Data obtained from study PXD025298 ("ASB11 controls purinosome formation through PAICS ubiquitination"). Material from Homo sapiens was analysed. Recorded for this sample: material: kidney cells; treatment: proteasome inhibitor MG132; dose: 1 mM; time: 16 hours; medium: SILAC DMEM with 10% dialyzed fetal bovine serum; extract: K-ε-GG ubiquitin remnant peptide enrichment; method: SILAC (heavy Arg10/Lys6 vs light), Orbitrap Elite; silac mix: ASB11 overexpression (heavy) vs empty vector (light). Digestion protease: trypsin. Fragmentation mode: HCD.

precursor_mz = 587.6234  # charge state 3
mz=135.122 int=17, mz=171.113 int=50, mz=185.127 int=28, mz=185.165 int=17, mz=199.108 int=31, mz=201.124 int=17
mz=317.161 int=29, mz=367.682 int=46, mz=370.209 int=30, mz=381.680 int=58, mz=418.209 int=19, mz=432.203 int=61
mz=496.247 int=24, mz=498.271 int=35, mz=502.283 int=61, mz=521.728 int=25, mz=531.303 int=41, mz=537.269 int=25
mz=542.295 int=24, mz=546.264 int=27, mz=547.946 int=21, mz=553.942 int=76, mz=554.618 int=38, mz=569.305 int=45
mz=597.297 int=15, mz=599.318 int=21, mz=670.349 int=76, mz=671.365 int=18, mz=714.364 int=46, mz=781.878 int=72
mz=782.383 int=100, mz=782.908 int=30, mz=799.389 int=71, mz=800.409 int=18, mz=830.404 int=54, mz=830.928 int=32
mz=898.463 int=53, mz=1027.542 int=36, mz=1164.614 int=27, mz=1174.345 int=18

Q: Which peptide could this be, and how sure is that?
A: TPGNNLHEVETAQGQR[Label:13C(6)15N(4)]
Confidence in the match: very high, 99%

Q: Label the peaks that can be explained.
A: a2 = 171.113, y1 = 185.127, b2 = 199.108, b7(2+) = 367.682, y3 = 370.209, b8(2+) = 432.203, int. PGNNL = 496.247, y4 = 498.271, b10(2+) = 546.264, y15(3+) = 553.942, y5 = 569.305, b6 = 597.297, y6 = 670.349, y14(2+) = 781.878, y14(2+) M+1 = 782.383, y7 = 799.389, y15(2+) = 830.404, y8 = 898.463